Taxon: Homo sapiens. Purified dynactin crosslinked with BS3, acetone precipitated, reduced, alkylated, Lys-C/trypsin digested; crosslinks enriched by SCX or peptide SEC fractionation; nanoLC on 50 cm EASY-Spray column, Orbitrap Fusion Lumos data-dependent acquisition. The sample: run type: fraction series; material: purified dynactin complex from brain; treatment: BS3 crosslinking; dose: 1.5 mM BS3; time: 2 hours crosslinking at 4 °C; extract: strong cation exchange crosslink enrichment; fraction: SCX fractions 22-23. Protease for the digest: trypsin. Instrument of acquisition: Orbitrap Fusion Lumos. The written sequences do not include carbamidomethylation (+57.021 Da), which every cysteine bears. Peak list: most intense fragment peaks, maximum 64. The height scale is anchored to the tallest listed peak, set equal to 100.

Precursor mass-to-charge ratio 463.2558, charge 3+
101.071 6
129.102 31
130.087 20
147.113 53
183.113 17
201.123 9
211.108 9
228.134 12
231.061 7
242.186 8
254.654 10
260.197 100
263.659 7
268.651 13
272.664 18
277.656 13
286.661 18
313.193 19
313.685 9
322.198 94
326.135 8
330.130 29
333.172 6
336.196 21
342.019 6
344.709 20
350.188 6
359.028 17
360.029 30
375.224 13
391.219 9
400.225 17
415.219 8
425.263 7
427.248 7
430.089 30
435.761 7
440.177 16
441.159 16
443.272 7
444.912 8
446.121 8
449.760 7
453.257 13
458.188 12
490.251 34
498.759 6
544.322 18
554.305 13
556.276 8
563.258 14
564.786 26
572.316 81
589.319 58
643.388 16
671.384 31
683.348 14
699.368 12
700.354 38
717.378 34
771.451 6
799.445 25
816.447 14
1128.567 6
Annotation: y1+ +K 147.11 | y2+ +I 260.20 | y3+ +D 375.22 | y4+ +D 490.25 | y5+ +V 589.32 | y6+ +Q 717.38 | y7+ +V 816.45 | b4+ 443.27 | b5+ +E 572.32 | b5++ 286.66 | b6+ +V 671.38 | b6++ 336.20 | b7+ +Q 799.45 | b7++ 400.23 | b8++ +V 449.76 | b10+ +DD 1128.57 | b10++ 564.79 | y1-H2O+ 129.10 | y1-NH3+ 130.09 | y2-H2O+ 242.19 | y6-H2O+ 699.37 | y6-NH3+ 700.35 | y6-H2O++ 350.19 | b4-H2O+ 425.26 | b5-H2O+ 554.31 | b5-H2O++ 277.66 | b7-H2O++ 391.22 | b9-NH3++ 498.76 | b10-NH3++ 556.28 | a5+ 544.32 | a6+ 643.39 | a7+ 771.45 | VQ internal 228.13 | DD internal 231.06 | VDD internal 330.13 | QVDD internal 458.19 | Imm-Q 101.07
Possible sequences:
1) RKGTEVQVDDIK	very high, 99%
Mass error: -0.8 ppm
Explained intensity: 65%
Cleavages seen: 8 of 11
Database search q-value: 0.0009
Source protein: RuvB-like 2 (RUVBL2, Q9Y230)
Residues the ladder does not order: R1-T4